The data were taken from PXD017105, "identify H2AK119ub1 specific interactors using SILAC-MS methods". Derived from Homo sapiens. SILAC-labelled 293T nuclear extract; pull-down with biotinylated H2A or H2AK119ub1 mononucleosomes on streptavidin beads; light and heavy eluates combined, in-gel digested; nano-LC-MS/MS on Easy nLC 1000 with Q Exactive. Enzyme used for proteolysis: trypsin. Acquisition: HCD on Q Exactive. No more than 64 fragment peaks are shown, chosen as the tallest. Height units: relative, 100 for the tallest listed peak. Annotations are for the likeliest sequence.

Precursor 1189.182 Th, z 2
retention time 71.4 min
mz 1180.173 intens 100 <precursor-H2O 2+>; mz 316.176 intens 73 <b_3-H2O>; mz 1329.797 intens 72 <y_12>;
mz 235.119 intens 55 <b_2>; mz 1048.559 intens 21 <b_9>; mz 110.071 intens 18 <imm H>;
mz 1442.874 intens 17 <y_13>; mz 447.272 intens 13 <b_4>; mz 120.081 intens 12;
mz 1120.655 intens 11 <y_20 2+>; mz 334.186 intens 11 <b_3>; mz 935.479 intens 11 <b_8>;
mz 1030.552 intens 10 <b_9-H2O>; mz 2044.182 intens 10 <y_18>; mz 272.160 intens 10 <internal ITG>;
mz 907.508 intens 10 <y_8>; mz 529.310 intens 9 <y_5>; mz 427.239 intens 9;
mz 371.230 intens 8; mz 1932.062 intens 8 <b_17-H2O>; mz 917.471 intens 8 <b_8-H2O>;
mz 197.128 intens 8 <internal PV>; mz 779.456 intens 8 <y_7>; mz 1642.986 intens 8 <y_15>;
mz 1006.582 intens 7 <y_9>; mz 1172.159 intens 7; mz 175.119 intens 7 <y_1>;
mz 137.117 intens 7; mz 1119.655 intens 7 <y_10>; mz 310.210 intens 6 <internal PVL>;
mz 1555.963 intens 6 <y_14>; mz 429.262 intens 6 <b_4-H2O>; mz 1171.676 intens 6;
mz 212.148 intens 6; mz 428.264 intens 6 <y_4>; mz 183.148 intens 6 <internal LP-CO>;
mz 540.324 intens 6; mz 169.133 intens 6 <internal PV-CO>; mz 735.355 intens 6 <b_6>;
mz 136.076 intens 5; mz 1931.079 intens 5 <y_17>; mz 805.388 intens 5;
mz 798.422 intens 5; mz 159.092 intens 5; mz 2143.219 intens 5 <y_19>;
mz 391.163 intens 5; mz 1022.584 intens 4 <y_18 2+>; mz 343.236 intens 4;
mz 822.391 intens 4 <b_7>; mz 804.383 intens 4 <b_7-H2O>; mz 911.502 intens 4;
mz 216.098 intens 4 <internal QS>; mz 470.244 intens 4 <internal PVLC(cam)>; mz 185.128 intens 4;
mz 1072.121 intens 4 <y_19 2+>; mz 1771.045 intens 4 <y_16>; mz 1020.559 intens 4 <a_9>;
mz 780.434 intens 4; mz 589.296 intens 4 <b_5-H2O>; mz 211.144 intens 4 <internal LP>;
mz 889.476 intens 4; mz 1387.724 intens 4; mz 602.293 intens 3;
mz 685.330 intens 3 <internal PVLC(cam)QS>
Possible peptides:
* HPVLC(cam)QSLLPILVQHITGPVR [0.99]
Formula: C108H181N31O27S; Calculated mass: 2376.3464 Da; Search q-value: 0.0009; Protein match: Myb-binding protein 1A (MYBBP1A, Q9BQG0); Observed mass: 2376.349 Da